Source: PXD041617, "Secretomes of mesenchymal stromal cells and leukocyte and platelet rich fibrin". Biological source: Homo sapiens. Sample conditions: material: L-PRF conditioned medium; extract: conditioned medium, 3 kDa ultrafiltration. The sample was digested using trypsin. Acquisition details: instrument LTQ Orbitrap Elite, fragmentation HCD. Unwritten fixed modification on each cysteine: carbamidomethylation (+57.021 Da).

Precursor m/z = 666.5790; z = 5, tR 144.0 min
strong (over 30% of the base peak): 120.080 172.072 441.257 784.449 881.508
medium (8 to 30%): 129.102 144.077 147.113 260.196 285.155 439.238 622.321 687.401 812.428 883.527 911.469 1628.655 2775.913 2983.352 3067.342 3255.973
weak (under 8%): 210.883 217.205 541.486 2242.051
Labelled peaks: [(120.08, "immonium F"), (129.10, "y1-18"), (144.08, "a2"), (147.11, "y1"), (172.07, "b2"), (260.20, "y2"), (285.16, "b3"), (441.26, "y8^2+"), (622.32, "PPNIAE internal"), (687.40, "y6"), (784.45, "y7"), (881.51, "y8")]
Suggested sequence: NGLFTLSHITQLVLSHNKLTMVPPNIAELK [60%]
Observed mass: 3327.859 Da